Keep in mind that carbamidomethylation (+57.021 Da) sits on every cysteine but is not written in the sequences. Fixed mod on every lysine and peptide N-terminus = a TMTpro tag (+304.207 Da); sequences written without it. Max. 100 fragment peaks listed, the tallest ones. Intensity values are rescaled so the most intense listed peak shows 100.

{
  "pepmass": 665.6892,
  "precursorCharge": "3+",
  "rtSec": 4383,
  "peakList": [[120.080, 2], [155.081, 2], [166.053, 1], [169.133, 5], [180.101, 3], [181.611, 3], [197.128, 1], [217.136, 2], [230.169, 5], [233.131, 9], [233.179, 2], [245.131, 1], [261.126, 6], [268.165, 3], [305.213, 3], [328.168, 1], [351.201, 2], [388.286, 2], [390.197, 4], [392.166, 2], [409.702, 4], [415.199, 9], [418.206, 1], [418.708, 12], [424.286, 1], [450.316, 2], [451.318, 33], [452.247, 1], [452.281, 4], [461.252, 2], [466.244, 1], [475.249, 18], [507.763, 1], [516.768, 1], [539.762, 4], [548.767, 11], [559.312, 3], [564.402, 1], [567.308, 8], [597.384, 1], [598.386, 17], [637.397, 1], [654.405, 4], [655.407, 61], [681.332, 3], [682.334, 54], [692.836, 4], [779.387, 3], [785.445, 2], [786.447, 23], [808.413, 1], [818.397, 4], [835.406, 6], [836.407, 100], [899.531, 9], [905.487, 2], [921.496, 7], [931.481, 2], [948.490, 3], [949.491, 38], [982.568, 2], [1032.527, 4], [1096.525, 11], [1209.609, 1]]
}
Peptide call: FDDPGLM(ox)LMGFK (0.99)
Molecular formula: C79[13C]14H145N15[15N]4O24S2
Error: -2.2 ppm
Explained intensity: 78%
Backbone bonds with an ion: 11 of 11
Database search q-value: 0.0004
Protein: X-ray repair cross-complementing protein 6 (XRCC6, P12956)
Organism: Homo sapiens
Observed mass: 1994.046 Da
Residues whose order the peaks leave open: none
Explained peaks:
120.080,immonium F
155.081,internal PG
217.136,internal LM-CO
233.131,internal LM(ox)-CO
245.131,internal LM
261.126,internal LM(ox)
268.165,internal PGL
305.213,tag ion
392.166,internal M(ox)LM
415.199,internal PGLM(ox)
424.286,a1
451.318,y1
452.281,b1
567.308,b2
598.386,y2
637.397,y3-H2O
655.407,y3
682.334,b3
779.387,b4
786.447,y4
808.413,a5
818.397,b5-H2O
836.407,b5
899.531,y5
921.496,a6
931.481,b6-H2O
949.491,b6
982.568,y6-CH4SO
1032.527,b7-CH4SO
1096.525,b7
1209.609,b8

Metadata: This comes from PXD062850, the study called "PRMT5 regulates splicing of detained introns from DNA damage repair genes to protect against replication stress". Material from Homo sapiens was analysed. Enzyme: trypsin. Which instrument and fragmentation? Orbitrap Eclipse and HCD.